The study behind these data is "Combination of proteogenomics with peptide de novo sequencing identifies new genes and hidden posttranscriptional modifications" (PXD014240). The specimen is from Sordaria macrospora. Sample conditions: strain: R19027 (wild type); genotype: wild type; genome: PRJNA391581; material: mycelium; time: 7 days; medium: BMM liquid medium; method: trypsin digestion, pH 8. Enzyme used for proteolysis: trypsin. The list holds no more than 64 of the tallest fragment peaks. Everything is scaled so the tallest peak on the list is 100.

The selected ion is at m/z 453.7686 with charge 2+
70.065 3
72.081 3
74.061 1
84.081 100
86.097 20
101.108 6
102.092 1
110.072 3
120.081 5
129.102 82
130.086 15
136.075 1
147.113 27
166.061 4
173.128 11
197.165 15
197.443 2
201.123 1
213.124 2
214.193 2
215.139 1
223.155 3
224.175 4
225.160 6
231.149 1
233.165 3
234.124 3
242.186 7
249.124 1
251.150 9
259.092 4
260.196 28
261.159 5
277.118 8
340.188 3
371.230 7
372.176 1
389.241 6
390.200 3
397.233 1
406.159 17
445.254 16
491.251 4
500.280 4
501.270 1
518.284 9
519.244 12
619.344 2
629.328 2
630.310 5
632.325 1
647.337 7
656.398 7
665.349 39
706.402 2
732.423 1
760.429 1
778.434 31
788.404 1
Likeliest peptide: KLFEEIK [99%]
Elemental formula: C43H71N9O12
Monoisotopic mass: 905.5222 Da
Mass error: +0.5 ppm
Matched intensity: 85%
Bonds covered: 6 of 6
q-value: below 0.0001
Protein: Adenosine 5'-monophosphoramidase HNT1 (SMACR_05912, A0A8S9A0D2)
Location: 140-146
Organism: Sordaria macrospora
Interpreted peaks: 84.081 [Imm-K-NH3] | 86.097 [Imm-L/I] | 101.108 [a1] | 120.081 [Imm-F] | 129.102 [y1-H2O] | 130.086 [y1-NH3] | 147.113 [y1] | 214.193 [a2] | 224.175 [b2-H2O] | 225.160 [b2-NH3] | 233.165 [int LF-CO] | 242.186 [b2] | 249.124 [int FE-CO] | 259.092 [int EE] | 260.196 [y2] | 261.159 [int LF] | 277.118 [int FE] | 371.230 [y3-H2O] | 372.176 [int EEI] | 389.241 [y3] | 390.200 [int LFE] | 406.159 [int FEE] | 445.254 [precursor-NH3²⁺] | 501.270 [b4-NH3] | 518.284 [y4] | 519.244 [int LFEE] | 619.344 [a5] | 629.328 [b5-H2O] | 630.310 [b5-NH3] | 647.337 [b5] | 665.349 [y5] | 732.423 [a6] | 760.429 [b6] | 778.434 [y6]